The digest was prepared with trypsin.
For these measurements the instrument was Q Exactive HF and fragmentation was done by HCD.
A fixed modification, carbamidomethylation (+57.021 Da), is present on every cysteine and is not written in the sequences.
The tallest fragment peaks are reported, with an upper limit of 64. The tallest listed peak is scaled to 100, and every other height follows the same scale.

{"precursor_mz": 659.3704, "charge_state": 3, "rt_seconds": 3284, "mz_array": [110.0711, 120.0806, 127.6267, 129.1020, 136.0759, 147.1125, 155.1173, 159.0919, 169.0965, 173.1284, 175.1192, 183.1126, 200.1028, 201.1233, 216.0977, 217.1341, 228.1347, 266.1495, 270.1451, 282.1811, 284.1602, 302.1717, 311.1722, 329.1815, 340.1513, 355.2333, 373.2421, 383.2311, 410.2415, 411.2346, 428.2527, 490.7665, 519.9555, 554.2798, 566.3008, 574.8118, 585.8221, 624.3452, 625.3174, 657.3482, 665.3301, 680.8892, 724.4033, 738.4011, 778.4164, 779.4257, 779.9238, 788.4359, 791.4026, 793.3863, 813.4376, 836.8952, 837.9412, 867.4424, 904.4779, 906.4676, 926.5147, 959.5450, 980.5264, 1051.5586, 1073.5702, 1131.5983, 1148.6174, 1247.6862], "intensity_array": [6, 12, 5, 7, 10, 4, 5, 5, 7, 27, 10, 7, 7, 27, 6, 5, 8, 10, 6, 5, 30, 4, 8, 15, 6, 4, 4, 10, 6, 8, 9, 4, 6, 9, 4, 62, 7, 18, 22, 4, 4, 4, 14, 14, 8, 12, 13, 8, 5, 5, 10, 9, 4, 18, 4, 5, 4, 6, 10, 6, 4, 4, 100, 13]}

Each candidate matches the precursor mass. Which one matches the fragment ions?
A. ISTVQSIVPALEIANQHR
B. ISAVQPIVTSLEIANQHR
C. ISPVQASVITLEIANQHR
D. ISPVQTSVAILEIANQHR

It's A: ISTVQSIVPALEIANQHR.

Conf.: confident
Peak identities:
m/z 110.0711: H immonium
m/z 169.0965: int. PA
m/z 173.1284: a2
m/z 175.1192: y1
m/z 183.1126: b2-18
m/z 201.1233: b2
m/z 216.0977: int. QS
m/z 228.1347: int. VQ
m/z 282.1811: int. PAL
m/z 284.1602: b3-18
m/z 302.1717: b3
m/z 311.1722: int. TVQ-18
m/z 329.1815: int. TVQ
m/z 383.2311: b4-18
m/z 428.2527: int. VQSI
m/z 490.7665: y8^2
m/z 554.2798: y4
m/z 566.3008: y10-17^2
m/z 574.8118: y10^2
m/z 624.3452: y11^2
m/z 625.3174: y5
m/z 680.8892: y12^2
m/z 724.4033: y13^2
m/z 738.4011: y6
m/z 779.4257: y14-18^2
m/z 779.9238: y14-17^2
m/z 788.4359: y14^2
m/z 867.4424: y7
m/z 980.5264: y8
m/z 1051.5586: y9
m/z 1131.5983: y10-17
m/z 1148.6174: y10
m/z 1247.6862: y11